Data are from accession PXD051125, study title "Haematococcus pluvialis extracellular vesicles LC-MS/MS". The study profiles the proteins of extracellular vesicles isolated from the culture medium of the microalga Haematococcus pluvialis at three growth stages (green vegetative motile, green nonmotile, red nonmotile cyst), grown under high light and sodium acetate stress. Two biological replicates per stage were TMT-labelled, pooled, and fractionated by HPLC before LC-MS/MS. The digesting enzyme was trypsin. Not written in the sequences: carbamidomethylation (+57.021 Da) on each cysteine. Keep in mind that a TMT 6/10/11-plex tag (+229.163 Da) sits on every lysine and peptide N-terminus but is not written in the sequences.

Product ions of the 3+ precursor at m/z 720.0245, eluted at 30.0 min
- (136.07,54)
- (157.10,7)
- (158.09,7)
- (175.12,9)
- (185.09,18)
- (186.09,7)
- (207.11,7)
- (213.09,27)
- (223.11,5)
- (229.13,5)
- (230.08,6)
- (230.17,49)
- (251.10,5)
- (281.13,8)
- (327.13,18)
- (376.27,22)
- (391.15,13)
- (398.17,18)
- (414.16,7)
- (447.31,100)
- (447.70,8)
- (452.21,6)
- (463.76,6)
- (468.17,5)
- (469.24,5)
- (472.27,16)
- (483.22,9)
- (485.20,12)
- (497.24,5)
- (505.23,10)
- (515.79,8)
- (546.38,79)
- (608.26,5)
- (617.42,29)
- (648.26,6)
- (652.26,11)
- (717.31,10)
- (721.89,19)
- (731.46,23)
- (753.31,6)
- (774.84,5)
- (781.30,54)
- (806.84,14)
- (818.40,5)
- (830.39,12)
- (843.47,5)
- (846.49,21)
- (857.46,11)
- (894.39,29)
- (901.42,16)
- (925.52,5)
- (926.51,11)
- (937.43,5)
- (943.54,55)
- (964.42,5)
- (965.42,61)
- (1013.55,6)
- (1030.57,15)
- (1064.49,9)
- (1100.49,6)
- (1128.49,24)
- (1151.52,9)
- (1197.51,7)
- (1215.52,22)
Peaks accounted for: 376.27 (y1) | 447.31 (y2) | 546.38 (y3) | 617.42 (y4) | 731.46 (y5) | 846.49 (y6) | 943.54 (y7) | 472.27 (y7^2+) | 1030.57 (y8) | 515.79 (y8^2+) | 505.23 (b2) | 652.26 (b3) | 781.30 (b4) | 894.39 (b5) | 965.42 (b6) | 1128.49 (b7) | 1215.52 (b8) | 925.52 (y7-18) | 926.51 (y7-17) | 463.76 (y7-17^2+) | 1013.55 (y8-17) | 717.31 (b4-64) | 830.39 (b5-64) | 901.42 (b6-64) | 1064.49 (b7-64) | 1151.52 (b8-64) | 1197.51 (b8-18) | 753.31 (a4) | 937.43 (a6) | 1100.49 (a7) | 157.10 (internal SP-28) | 158.09 (internal NA-28) | 185.09 (internal SP) | 186.09 (internal NA) | 213.09 (internal PD) | 223.11 (internal YS-28) | 230.08 (internal DN) | 251.10 (internal YS) | 327.13 (internal PDN) | 398.17 (internal PDNA) | 414.16 (internal SPDN) | 497.24 (internal PDNAV) | 136.07 (imm. Y) | 230.17 (intact tag)
Peptide candidates: {"DCM[+15.9949]ELAYSPDNAVAK": "99%"}
Molecular formula: C86[13C]8H150N20[15N]2O31S2; Precursor mass error: +1.3 ppm; Cleavages seen: 13 of 14; From protein: Uncharacterized protein (HaLaN_03678, A0A699YL27); Position in protein: 12-26; Residues the ladder does not order: D1-C2